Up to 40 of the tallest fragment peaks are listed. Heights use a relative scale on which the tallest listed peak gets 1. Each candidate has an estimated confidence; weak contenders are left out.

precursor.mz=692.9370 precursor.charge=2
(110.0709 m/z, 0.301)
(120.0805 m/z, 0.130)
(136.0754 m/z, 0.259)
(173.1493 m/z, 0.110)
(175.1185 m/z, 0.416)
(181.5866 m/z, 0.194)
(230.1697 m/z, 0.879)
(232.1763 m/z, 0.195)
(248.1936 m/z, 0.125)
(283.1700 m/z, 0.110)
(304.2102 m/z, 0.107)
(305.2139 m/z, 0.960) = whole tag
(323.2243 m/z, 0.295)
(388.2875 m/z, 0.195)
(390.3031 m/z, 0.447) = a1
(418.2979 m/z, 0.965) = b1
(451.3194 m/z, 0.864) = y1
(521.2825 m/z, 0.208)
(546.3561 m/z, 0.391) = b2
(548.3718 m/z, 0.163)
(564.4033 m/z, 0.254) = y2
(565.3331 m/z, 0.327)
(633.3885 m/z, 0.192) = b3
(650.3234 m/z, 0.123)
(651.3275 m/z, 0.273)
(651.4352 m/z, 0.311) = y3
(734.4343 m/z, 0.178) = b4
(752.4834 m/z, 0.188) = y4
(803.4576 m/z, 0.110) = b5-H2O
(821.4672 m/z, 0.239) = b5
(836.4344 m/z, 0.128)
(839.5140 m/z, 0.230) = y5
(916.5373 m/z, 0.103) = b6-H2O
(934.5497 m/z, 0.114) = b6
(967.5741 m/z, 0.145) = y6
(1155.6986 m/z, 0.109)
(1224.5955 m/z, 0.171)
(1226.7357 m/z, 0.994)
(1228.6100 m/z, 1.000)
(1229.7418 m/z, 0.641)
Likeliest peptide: [TMTpro]-LQSTSIK[TMTpro]
Assignment confidence: moderate
Runners-up: [TMTpro]-LQSTSLK[TMTpro] (very low)
The I/L forms fit the peaks equally well.
Precursor neutral mass: 1383.859 Da

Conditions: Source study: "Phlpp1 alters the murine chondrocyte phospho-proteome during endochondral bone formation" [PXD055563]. The origin of the sample is Mus musculus. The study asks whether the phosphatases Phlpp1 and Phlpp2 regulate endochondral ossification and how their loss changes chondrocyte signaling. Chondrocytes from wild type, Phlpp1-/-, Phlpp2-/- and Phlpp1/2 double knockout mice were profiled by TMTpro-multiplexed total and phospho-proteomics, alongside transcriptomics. The sample: material: chondrocytes; extract: total protein (unenriched); fraction: 02. The protein sample was treated with trypsin for digestion. The instrument used was Orbitrap Fusion Lumos.